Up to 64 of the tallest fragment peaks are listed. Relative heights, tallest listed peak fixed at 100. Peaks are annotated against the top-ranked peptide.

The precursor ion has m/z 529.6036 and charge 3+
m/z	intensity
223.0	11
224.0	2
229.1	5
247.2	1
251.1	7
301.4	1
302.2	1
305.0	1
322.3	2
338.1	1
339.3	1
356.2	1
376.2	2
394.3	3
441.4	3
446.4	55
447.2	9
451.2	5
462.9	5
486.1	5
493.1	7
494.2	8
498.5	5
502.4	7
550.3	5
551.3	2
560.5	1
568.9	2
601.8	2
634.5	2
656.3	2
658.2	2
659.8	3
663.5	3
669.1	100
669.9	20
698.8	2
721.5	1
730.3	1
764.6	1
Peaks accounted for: 669.1: y11^2; 446.4: y11^3; 223.0: a2; 251.1: b2; 550.3: y4; 462.9: b8^2; 451.2: y3; 441.4: y7^2; 663.5: y5; 551.3: y4 M+1
Top candidate: SYPSRN[Deamidated]FALVEFR
Est. probability: 90%
Precursor mass error: +0.0 ppm
Share of listed intensity explained: 66%
Cleavages seen: 5 of 12
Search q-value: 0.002
Measured neutral mass: 1585.789 Da
Order not fixed by the main ion series: S1-Y2, P3-N6, F7-A8, E11-R13

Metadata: Organism(s): Arabidopsis thaliana. Digestion of the proteins employed trypsin. Measured on LTQ Orbitrap Velos. Fragment m/z values are accurate only to about 0.5.